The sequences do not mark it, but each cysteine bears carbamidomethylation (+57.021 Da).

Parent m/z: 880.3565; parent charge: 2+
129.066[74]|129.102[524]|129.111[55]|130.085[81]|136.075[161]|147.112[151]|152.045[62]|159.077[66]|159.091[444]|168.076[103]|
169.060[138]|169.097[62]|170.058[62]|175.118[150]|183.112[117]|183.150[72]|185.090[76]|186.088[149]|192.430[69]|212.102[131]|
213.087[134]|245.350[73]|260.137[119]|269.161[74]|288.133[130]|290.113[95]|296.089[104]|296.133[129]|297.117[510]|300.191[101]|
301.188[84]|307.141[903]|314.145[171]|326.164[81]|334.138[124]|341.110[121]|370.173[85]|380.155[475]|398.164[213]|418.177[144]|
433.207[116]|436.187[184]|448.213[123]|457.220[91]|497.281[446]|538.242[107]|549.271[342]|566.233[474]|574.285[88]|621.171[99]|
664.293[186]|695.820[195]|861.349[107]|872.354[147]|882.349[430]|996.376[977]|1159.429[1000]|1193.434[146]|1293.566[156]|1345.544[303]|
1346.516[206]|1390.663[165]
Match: QGQTWYDGCDLECK
Reliability: high, 99%
Modified residues: only the fixed ones | Precursor mass error: +0.4 ppm | Backbone bonds with an ion: 10 of 13 | Order taken from the database: Q1-G2, D7-C9
Peak annotations:
- 147.112: y1
- 307.141: y2
- 436.187: y3
- 549.271: y4
- 664.293: y5
- 996.376: y8
- 1159.429: y9
- 1345.544: y10
- 186.088: b2
- 314.145: b3
- 129.102: y1-H2O
- 130.085: y1-NH3
- 290.113: y2-NH3
- 418.177: y3-H2O
- 168.076: b2-H2O
- 169.060: b2-NH3
- 296.133: b3-H2O
- 297.117: b3-NH3
- 398.164: b4-NH3
- 861.349: b7-H2O
- 1193.434: b10-H2O
- 260.137: TW-CO internal
- 288.133: TW internal
- 136.075: Y immonium
- 159.091: W immonium

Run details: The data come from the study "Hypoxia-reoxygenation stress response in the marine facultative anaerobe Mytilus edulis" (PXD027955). The sample was sourced from Mytilus edulis. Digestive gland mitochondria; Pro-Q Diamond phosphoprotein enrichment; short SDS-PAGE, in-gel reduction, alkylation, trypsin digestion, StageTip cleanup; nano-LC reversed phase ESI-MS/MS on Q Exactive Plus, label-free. Enzymatic digestion was performed using trypsin.